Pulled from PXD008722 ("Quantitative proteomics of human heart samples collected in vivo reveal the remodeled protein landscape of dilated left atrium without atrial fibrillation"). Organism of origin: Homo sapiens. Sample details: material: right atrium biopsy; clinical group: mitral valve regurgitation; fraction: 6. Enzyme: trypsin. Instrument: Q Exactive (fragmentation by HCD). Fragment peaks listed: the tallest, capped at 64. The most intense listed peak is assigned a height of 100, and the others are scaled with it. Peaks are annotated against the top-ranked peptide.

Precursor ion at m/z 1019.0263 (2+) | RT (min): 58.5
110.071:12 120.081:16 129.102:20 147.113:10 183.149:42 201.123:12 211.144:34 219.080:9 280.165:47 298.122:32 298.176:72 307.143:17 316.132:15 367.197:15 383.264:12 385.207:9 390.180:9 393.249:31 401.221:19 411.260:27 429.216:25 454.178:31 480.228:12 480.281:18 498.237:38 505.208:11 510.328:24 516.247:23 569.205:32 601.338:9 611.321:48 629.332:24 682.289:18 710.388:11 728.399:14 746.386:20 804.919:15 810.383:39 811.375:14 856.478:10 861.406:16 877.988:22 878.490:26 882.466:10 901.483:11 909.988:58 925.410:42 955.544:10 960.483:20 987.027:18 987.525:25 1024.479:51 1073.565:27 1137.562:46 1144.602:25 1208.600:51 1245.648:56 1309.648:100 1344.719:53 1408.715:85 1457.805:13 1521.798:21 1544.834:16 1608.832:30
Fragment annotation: 129.102 -> y1-18 | 147.113 -> y1 | 183.149 -> internal-PL-28 | 201.123 -> internal-LS | 211.144 -> internal-PL | 219.080 -> b2 | 280.165 -> internal-SPL-18 | 298.122 -> b3-18 | 298.176 -> internal-SPL | 307.143 -> y2 | 316.132 -> b3 | 385.207 -> internal-SPLS | 390.180 -> y3-64 | 401.221 -> a4 | 411.260 -> internal-PLSI | 429.216 -> b4 | 454.178 -> y3 | 498.237 -> b5-18 | 505.208 -> y4-64 | 510.328 -> internal-PLSIV | 516.247 -> b5 | 569.205 -> y4 | 601.338 -> a6 | 611.321 -> b6-18 | 629.332 -> b6 | 682.289 -> y5 | 710.388 -> b7-18 | 728.399 -> b7 | 746.386 -> y6-64 | 804.919 -> y14^2+ | 810.383 -> y6 | 861.406 -> y7-64 | 877.988 -> y16-64^2+ | 878.490 -> y16-64^2+ iso1 | 882.466 -> b9-18 | 901.483 -> y16-17^2+ | 909.988 -> y16^2+ | 925.410 -> y7 | 960.483 -> y8-64 | 987.027 -> precursor-64^2+ | 987.525 -> precursor-64^2+ iso1 | 1024.479 -> y8 | 1073.565 -> y9-64 | 1137.562 -> y9 | 1144.602 -> y10-64 | 1208.600 -> y10 | 1245.648 -> y11-64 | 1309.648 -> y11 | 1344.719 -> y12-64 | 1408.715 -> y12 | 1457.805 -> y13-64 | 1521.798 -> y13 | 1544.834 -> y14-64 | 1608.832 -> y14
Best match: MSPLSIVTALVDKIDM(+15.99)C(+57.02)K
Certainty: 0.99
Monoisotopic mass: 2036.0356 Da
Precursor error: +1.2 ppm
Share of listed intensity explained: 91%
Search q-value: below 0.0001
Protein: Acyl-coenzyme A thioesterase 9, mitochondrial (ACOT9, Q9Y305)
Position in protein: 139-156
Precursor neutral mass: 2036.038 Da
Order not shown by the fragments: M1-S2